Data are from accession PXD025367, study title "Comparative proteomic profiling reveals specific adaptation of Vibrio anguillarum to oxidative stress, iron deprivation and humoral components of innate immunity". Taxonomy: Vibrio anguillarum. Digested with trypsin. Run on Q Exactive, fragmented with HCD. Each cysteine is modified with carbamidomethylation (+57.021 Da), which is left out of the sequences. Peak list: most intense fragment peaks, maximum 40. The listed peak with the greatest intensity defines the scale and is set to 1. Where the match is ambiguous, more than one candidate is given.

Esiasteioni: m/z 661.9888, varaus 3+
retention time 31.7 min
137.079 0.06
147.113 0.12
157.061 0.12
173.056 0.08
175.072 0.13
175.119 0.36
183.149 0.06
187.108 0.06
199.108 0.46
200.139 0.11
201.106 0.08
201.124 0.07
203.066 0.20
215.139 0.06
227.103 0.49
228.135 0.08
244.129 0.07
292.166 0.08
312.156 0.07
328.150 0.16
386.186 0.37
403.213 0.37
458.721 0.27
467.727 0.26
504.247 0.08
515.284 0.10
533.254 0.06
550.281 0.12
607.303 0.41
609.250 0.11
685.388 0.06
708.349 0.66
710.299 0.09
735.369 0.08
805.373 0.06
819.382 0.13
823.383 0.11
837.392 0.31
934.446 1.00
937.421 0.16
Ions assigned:
| m/z | ion |
|---|---|
| 175.12 | y1 |
| 403.21 | y3 |
| 550.28 | y4 |
| 607.30 | y5 |
| 708.35 | y6 |
| 837.39 | y7 |
| 934.45 | y8 |
| 467.73 | y8(2+) |
| 203.07 | b2 |
| 609.25 | b5 |
| 710.30 | b6 |
| 823.38 | b7 |
| 937.42 | b8 |
| 386.19 | y3-17 |
| 533.25 | y4-17 |
| 819.38 | y7-18 |
| 458.72 | y8-18(2+) |
| 805.37 | b7-18 |
| 175.07 | a2 |
| 199.11 | int PE-28 |
| 200.14 | int LN-28 |
| 215.14 | int TL |
| 227.10 | int PE |
| 228.14 | int LN |
| 244.13 | int KD |
| 292.17 | int YK |
| 328.15 | int PET |
Possible sequences:
* SDYKDTLNLPETGFPMR 99%
Calculated mass: 1982.9408 Da
Backbone bonds with an ion: 12 of 16
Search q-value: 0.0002
Protein match: Isoleucine--tRNA ligase (ileS, A0AAW4AUH7)
Protein's organism: Vibrio anguillarum
Order not fixed by the main ion series: S1-D2, Y3-D5, P15-M16